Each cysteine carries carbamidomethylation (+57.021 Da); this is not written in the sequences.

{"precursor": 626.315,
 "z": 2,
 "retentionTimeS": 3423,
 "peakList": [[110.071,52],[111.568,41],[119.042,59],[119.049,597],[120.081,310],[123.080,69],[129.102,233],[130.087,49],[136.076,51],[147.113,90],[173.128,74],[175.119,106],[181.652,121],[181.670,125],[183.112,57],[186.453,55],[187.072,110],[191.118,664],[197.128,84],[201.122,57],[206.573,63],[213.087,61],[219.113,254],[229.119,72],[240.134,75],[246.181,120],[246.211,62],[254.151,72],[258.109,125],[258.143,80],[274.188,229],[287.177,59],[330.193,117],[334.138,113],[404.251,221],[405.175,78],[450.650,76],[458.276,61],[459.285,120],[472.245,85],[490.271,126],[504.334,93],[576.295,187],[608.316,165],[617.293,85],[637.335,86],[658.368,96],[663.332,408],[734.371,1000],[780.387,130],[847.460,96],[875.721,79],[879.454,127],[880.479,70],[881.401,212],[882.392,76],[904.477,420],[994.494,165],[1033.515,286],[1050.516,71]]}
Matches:
1. AFEGIASGDGTVK (99%)
PTMs: none | Monoisotopic mass: 1250.6143 Da | Share of listed intensity explained: 55% | Bonds covered: 9 of 12 | From protein: Hydrophilic compounds import ATP-binding/permease protein BacA (bacA, P9WQI9) | Protein positions: 102-114 | Neutral mass: 1250.615 Da | Order taken from the database: A1-F2, G8-D9, G10-T11
Ion assignments: 734.371 (y8), 191.118 (a2), 904.477 (y10), 663.332 (y7), 120.081 (immonium F), 1033.515 (y11), 219.113 (b2), 129.102 (y1-H2O), 404.251 (y4), 576.295 (y6), 246.181 (y2), 334.138 (int FEG), 187.072 (int EG), 847.460 (y9), 147.113 (y1), 258.143 (int GTV), 405.175 (b4), 240.134 (int GTV-H2O), 173.128 (int TV-CO), 183.112 (int TV-H2O), 201.122 (int TV), 130.087 (y1-NH3)

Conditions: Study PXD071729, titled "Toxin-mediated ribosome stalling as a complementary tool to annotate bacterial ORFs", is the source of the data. organism=Mycobacterium tuberculosis H37Rv. Protease for the digest: trypsin. MS instrument: Orbitrap Eclipse.